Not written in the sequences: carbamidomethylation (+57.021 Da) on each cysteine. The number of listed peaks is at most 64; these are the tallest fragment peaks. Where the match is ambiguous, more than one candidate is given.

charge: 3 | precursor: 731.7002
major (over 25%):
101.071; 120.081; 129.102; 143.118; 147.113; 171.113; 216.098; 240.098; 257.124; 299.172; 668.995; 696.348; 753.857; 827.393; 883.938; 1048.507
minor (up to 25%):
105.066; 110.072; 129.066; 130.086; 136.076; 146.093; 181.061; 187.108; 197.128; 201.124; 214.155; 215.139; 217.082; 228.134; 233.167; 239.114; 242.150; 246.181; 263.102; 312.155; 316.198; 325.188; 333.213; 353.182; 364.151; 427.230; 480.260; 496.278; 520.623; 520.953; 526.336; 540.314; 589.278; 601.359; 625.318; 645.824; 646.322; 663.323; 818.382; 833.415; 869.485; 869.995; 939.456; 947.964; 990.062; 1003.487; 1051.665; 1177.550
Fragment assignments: 147.113 y1 | 246.181 y2 | 333.213 y3 | 496.278 y4 | 625.318 y5 | 833.415 y7 | 1048.507 y9 | 1177.550 y10 | 589.278 y10^2 | 645.824 y11^2 | 753.857 y13^2 | 827.393 y14^2 | 883.938 y15^2 | 947.964 y16^2 | 171.113 b2 | 299.172 b3 | 427.230 b4 | 540.314 b5 | 129.102 y1-H2O | 130.086 y1-NH3 | 818.382 y14-H2O^2 | 939.456 y16-NH3^2 | 1003.487 y17-NH3^2 | 143.118 a2 | 187.108 int. SV | 197.128 int. TL-H2O | 214.155 int. QI-CO | 215.139 int. TL | 216.098 int. SQ | 217.082 int. DT | 228.134 int. VQ | 242.150 int. QI | 257.124 int. QQ | 263.102 int. FD | 364.151 int. FDT | 101.071 imm. Q | 110.072 imm. H | 120.081 imm. F | 136.076 imm. Y | 646.322 y11^2 M+1
Proposed peptides:
  AVQQIFDTLESQHAEYSVK, probability 99%
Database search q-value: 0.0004; Protein's organism: Marchantia polymorpha

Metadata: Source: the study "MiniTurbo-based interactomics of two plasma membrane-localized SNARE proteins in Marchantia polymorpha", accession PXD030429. The sample derives from Marchantia polymorpha. Proteolysis: trypsin. Acquisition details: instrument Q Exactive, fragmentation HCD.